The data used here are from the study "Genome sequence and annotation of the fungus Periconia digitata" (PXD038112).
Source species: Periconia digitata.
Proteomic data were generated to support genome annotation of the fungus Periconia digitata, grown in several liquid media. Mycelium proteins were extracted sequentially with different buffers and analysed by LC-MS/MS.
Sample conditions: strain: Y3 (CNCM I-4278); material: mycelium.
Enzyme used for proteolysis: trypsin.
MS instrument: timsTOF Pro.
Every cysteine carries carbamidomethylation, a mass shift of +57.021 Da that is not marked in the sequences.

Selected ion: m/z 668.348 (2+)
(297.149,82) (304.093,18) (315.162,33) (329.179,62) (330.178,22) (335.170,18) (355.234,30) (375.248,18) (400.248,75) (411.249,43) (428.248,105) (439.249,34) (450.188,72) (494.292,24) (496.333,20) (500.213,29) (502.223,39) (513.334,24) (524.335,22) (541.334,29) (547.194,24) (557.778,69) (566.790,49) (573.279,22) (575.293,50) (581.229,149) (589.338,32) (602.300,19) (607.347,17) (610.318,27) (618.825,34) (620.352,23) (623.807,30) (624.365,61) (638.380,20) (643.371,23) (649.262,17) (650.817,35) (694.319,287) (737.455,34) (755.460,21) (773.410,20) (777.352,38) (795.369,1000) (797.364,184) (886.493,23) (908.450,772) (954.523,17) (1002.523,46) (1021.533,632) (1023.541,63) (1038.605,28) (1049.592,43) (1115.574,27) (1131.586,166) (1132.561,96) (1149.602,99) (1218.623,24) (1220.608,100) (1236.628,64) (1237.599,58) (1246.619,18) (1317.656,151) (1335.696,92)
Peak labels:
795.369: y_6
908.450: y_7 +I
1021.533: y_8 +L
315.162: b_3 +TVN
428.248: b_4 +L
541.334: b_5 +I
649.262: y_5-H2O
777.352: y_6-H2O
513.334: a_5
1335.696: precursor
Best candidate: TVNLIKEEMMK, probability 0.80 / VTNLIKEEMMK, probability 0.10
The peaks leave doubt about the order of one residue pair.
Measured neutral mass: 1334.681 Da